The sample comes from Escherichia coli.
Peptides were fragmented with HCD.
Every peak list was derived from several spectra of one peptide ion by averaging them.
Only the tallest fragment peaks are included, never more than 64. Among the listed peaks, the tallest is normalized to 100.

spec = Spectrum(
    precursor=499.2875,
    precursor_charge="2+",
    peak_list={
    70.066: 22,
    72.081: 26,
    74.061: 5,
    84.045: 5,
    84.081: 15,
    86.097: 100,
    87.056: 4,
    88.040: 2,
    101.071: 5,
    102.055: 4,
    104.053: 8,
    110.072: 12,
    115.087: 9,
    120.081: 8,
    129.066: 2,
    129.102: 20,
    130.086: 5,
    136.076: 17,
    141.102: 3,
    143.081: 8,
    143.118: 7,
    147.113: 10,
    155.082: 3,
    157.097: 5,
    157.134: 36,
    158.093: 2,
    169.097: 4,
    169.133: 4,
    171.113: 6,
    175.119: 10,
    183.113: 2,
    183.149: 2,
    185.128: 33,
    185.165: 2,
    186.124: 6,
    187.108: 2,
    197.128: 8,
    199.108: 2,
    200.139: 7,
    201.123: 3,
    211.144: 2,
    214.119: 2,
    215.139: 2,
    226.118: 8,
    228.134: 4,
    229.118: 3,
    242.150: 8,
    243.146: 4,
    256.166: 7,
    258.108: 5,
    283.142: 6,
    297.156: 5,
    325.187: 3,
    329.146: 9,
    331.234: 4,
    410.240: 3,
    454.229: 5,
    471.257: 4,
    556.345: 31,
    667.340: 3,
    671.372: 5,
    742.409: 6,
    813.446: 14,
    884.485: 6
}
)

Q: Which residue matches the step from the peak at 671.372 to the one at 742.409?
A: The two peaks differ by 71.037; this matches alanine (A), residue mass 71.037.

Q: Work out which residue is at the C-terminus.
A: The residue is lysine (K).

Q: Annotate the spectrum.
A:
| m/z | ion |
|---|---|
| 70.07 | immonium P |
| 84.05 | immonium Q-17 |
| 84.08 | immonium K-17 |
| 86.10 | immonium L/I |
| 88.04 | immonium D |
| 101.07 | immonium Q |
| 115.09 | internal AA-28 |
| 129.10 | y1-18 |
| 130.09 | y1-17 |
| 143.08 | internal AA |
| 147.11 | y1 |
| 157.13 | a2 |
| 185.13 | b2 |
| 214.12 | internal AAA |
| 226.12 | internal PQ |
| 256.17 | b3 |
| 258.11 | internal AAD |
| 297.16 | internal PQA |
| 329.15 | internal AAAD |
| 331.23 | y3 |
| 410.24 | internal PQAL |
| 556.35 | y5 |
| 667.34 | b7 |
| 671.37 | y6 |
| 742.41 | y7 |
| 813.45 | y8 |
| 884.49 | y9 |

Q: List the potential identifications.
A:
#1 LAAADPQALK 99%

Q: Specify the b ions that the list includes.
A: b2, b3 and b7.

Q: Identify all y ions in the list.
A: y1, y3, y5, y6, y7, y8 and y9.

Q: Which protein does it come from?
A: DNA-3-methyladenine glycosylase 2 (alkA, P04395), residues 161 to 170.